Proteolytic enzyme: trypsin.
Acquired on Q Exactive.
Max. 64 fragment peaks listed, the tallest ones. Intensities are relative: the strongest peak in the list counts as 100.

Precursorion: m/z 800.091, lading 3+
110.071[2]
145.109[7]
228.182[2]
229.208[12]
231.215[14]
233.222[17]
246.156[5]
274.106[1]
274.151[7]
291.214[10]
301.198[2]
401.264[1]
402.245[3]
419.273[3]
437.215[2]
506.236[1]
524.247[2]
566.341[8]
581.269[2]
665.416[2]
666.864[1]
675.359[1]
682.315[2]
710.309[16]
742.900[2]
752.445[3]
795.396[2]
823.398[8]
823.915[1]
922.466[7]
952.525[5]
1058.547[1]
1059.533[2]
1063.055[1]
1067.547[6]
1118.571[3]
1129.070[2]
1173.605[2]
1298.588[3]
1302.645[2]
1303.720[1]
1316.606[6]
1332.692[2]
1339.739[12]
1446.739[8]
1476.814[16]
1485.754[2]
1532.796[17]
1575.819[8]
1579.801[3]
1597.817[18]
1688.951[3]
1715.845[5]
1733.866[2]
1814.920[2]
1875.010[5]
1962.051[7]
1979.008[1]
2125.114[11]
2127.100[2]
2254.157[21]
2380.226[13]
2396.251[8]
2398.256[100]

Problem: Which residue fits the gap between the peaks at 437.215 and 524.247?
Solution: The residue mass of serine (S) is 87.032, which matches the gap of 87.032.

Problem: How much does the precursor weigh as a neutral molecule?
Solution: Result 2397.251 Da; calc: (m/z − 1.00728) × 3.

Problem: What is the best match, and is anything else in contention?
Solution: {"(itraq4)-EYSGEIVHK(itraq4)DEASVFQK(itraq4)": "confident, 99%"}

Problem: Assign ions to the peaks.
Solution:
110.071,immonium H
145.109,tag ion
246.156,a1
274.106,internal SGE
274.151,b1
291.214,y1
401.264,y2-H2O
402.245,y2-NH3
419.273,y2
437.215,b2
506.236,b3-H2O
524.247,b3
566.341,y3
581.269,b4
665.416,y4
682.315,a5
710.309,b5
752.445,y5
795.396,a6
823.398,b6
823.915,b12++
922.466,b7
952.525,y7
1059.533,b8
1063.055,y16++
1067.547,y8
1339.739,y9
1446.739,b10
1476.814,y10
1688.951,y12
1715.845,b13-H2O
1733.866,b13
1814.920,b14-H2O
1875.010,y14
1962.051,y15
2125.114,y16
2398.256,parent

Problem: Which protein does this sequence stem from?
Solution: Zeta_2 toxin (D5K9G5), residues 330 to 346 (shared; other genes: 2).

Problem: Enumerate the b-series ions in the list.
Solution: b1, b2, b3, b4, b5, b6, b7, b8, b10, b12 and b13.